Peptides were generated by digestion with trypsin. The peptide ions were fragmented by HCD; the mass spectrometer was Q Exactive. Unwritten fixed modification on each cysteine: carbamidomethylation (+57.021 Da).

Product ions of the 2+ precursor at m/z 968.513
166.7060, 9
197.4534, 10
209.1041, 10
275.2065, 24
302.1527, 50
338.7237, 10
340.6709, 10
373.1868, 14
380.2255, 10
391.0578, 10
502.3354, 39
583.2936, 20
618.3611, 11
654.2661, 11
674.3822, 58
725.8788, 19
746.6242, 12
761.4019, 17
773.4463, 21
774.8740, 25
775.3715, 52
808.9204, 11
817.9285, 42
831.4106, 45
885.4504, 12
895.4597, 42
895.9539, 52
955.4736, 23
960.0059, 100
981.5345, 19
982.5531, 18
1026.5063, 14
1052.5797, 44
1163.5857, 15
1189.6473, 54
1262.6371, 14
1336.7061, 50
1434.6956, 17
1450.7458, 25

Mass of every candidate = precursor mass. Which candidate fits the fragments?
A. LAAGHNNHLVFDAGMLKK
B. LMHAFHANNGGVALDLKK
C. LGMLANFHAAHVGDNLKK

C
Matched b and y ions by option: 4 for A, 4 for B and 21 for C.

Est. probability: 99%
Marked peaks: 275.2065: y2; 502.3354: y4; 674.3822: y6; 773.4463: y7; 981.5345: y9; 1052.5797: y10; 1189.6473: y11; 1336.7061: y12; 1450.7458: y13; 725.8788: y13++; 761.4019: y14++; 817.9285: y15++; 302.1527: b3; 955.4736: b9; 1026.5063: b10; 1163.5857: b11; 1262.6371: b12; 1434.6956: b14; 774.8740: b15++; 831.4106: b16++; 895.4597: b17++; 808.9204: y15-H2O++; 583.2936: b6-NH3; 960.0059: precursor-NH3++; 209.1041: internal HA; 373.1868: internal GMLA; 895.9539: b17++ iso1